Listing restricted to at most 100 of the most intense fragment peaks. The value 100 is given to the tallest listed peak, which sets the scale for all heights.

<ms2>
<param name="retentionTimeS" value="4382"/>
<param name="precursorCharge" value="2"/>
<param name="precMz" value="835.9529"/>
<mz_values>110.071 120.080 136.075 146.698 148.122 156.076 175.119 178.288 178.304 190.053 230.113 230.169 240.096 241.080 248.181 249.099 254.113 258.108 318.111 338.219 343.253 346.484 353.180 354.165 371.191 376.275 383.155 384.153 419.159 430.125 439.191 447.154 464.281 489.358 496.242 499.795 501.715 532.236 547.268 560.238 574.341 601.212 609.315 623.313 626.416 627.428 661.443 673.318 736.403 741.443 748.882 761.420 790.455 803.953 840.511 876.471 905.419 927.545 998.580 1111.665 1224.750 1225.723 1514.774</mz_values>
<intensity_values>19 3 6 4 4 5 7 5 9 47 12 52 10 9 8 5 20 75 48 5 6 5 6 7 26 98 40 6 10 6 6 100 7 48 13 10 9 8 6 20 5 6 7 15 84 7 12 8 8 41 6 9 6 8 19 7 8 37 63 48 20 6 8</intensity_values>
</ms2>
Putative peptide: [Acetyl]-M[Oxidation]QEIIASVDHIK[TMT6plex]
Match probability: 0.99
PTMs: acetylation on the N-terminus, oxidation on M1 and a TMT 6/10/11-plex tag on K12; Calculated monoisotopic mass: 1669.8912 Da; Explained intensity: 81%; Backbone bonds with an ion: 11 of 11; Stretches of unproven order: none
Peak annotations: 110.071: imm(H), 190.053: b1, 230.113: QE-CO internal, 230.169: tag ion, 240.096: QE-H2O internal, 254.113: b2-CH4SO, 258.108: QE internal, 318.111: b2, 353.180: QEI-H2O internal, 371.191: QEI internal, 376.275: y1, 383.155: b3-CH4SO, 419.159: a3, 430.125: b3-NH3, 439.191: SVDH internal, 447.154: b3, 489.358: y2, 496.242: b4-CH4SO, 499.795: y7++, 560.238: b4, 626.416: y3, 673.318: b5, 741.443: y4, 803.953: parent-CH4SO++, 840.511: y5, 927.545: y6, 998.580: y7, 1111.665: y8, 1224.750: y9

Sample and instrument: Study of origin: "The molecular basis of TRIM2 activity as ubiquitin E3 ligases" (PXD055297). Organisms in this study: Homo sapiens and Mus musculus. The sample: method: TMT isobaric labelling, high pH reversed-phase fractionation, nanoLC-MS/MS DDA; fraction: fraction 11. Proteins were proteolysed with trypsin. Ions fragmented via HCD.